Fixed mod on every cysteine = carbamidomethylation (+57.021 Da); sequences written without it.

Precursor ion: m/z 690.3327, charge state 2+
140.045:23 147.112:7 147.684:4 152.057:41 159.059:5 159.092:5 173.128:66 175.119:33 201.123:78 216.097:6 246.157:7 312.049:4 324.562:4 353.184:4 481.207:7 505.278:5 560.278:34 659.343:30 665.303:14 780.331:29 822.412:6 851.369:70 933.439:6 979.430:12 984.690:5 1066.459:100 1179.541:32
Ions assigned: y1 175.119 | y5 505.278 | y6 665.303 | y7 780.331 | y8 851.369 | y9 979.430 | y10 1066.459 | y11 1179.541 | b2 201.123 | y9-H2O^2 481.207 | a2 173.128 | int SQ 216.097
Plausible peptides:
- SIISQADCGSVSR | confident
Modifications: only the fixed ones
Formula: C54H94N18O22S
Explained intensity: 71%
Cleavages seen: 8 of 12
Measured neutral mass: 1378.651 Da
Stretches of unproven order: S1-I2, G9-S12

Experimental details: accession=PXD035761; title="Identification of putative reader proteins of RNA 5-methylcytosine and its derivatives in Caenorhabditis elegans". Sample species: Caenorhabditis elegans. Sample conditions: material: whole worm lysate, RNA bait pulldown; time: gravid adult; medium: NGM plates with E. coli HB101. The proteins were cleaved with trypsin. Measurements were performed with Q Exactive as the instrument. Multiply charged fragments may be listed at their singly charged m/z, since the data were charge-deconvoluted.